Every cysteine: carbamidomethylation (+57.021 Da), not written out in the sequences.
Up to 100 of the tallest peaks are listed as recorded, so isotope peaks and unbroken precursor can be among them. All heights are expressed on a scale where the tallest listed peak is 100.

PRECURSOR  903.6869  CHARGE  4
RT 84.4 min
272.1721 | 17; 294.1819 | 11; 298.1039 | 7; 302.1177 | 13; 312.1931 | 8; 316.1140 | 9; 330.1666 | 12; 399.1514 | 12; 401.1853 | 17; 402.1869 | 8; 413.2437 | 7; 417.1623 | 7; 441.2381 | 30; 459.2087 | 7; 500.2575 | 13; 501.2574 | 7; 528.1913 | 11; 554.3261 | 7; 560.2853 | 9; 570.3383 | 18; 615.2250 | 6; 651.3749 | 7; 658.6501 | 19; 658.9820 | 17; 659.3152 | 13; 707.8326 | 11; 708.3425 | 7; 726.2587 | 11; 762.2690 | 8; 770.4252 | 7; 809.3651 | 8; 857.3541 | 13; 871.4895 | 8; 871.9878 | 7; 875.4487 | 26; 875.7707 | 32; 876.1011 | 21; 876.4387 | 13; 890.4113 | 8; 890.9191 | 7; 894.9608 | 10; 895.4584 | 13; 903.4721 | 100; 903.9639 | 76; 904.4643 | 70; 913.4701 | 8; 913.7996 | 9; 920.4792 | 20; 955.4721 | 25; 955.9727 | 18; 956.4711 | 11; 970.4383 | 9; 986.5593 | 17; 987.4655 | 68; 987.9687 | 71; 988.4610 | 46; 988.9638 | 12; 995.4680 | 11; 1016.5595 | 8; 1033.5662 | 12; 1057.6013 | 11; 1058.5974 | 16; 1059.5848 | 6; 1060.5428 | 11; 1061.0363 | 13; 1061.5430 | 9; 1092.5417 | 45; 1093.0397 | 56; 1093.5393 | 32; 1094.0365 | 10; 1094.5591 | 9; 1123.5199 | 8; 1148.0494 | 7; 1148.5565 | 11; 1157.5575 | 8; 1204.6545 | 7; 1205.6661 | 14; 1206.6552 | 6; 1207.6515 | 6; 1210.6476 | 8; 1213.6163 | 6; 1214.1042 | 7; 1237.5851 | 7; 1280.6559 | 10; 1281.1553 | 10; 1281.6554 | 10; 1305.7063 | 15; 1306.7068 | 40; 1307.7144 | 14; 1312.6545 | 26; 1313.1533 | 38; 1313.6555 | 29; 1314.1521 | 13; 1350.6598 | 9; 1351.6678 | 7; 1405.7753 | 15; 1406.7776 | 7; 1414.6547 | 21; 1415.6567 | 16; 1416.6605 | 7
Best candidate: ETGEESEIIPTLEPLPPHEVPGHQSVFM[+15.9949]NEPR, 0.99
Chemical formula: C158H243N41O54S; Monoisotopic mass: 3610.7250 Da; Explained intensity: 53%; Protein's organism: Homo sapiens; Order not fixed by the main ion series: E1-E4, E5-E7, P10-T11, L12-E13, P14-L15, H18-V20, P21-H23, S25-V26, F27-E30, P31-R32
Explained peaks: 272.17 (y(2)); 809.37 (y(6)); 995.47 (y(8)); 1123.52 (y(9)); 1414.65 (y(12)); 707.83 (y(12)++); 890.41 (y(15)++); 987.47 (y(17)++); 658.65 (y(17)+++); 1092.54 (y(19)++); 1213.62 (y(21)++); 1312.65 (y(23)++); 875.45 (y(23)+++); 417.16 (b(4)); 762.27 (b(7)); 1350.66 (y(12)-CH4SO); 955.47 (y(17)-CH4SO++); 1060.54 (y(19)-CH4SO++); 1148.05 (y(20)-H2O++); 1148.56 (y(20)-NH3++); 1280.66 (y(23)-CH4SO++); 399.15 (b(4)-H2O); 528.19 (b(5)-H2O); 615.23 (b(6)-H2O); 857.35 (b(8)-H2O); 970.44 (b(9)-H2O); 294.18 (internal IPT-H2O); 298.10 (internal GEE-H2O); 312.19 (internal IPT); 316.11 (internal GEE); 330.17 (internal SEI); 441.24 (internal PTLE); 459.21 (internal ESEI); 560.29 (internal PPHEV); 651.37 (internal PTLEPL); 658.98 (y(17)+++ isotope); 659.32 (y(17)+++ 2nd isotope); 890.92 (y(15)++ isotope); 955.97 (y(17)-CH4SO++ isotope); 956.47 (y(17)-CH4SO++ 2nd isotope); 987.97 (y(17)++ isotope); 1061.04 (y(19)-CH4SO++ isotope); 1061.54 (y(19)-CH4SO++ 2nd isotope); 1093.04 (y(19)++ isotope); 1093.54 (y(19)++ 2nd isotope); 1094.04 (y(19)++ 3rd isotope); 1281.16 (y(23)-CH4SO++ isotope); 1281.66 (y(23)-CH4SO++ 2nd isotope); 1313.15 (y(23)++ isotope); 1313.66 (y(23)++ 2nd isotope); 1314.15 (y(23)++ 3rd isotope); 1351.67 (y(12)-CH4SO isotope); 1415.66 (y(12) isotope); 1416.66 (y(12) 2nd isotope)

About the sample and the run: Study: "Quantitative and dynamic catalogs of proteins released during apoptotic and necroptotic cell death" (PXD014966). Species of origin: Homo sapiens. Sample conditions: time: 7 h; method: label-free. The digesting enzyme was trypsin. The method of fragmentation was HCD.